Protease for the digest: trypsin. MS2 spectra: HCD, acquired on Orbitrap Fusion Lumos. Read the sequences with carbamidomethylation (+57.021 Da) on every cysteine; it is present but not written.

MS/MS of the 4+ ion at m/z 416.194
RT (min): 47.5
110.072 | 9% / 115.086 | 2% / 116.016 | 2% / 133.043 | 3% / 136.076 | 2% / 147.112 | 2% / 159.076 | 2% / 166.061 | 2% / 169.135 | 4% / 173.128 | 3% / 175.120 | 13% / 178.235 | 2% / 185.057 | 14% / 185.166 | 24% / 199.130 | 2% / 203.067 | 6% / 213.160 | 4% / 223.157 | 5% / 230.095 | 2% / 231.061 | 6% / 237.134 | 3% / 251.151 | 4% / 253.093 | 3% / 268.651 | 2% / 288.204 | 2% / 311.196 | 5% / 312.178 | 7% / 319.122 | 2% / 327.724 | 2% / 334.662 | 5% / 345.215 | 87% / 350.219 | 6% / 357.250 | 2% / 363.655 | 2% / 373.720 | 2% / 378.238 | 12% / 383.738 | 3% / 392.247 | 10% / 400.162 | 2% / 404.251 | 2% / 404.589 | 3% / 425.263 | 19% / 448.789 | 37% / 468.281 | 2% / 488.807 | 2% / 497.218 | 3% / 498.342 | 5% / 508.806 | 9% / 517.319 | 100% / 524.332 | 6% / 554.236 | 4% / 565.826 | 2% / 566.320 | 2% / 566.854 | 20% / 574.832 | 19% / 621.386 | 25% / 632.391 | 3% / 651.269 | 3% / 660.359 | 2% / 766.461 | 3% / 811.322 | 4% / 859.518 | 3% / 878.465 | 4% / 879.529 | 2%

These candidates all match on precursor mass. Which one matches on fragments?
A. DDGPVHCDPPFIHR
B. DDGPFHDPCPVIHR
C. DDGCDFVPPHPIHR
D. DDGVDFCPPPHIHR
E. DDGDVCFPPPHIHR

B.

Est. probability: 99%
Explained peaks:
110.07: imm H
133.04: imm C(cam)
175.12: y1
203.07: a2
231.06: b2
311.20: y5^2+
312.18: y2
425.26: y3
524.33: y4
621.39: y5
878.47: y7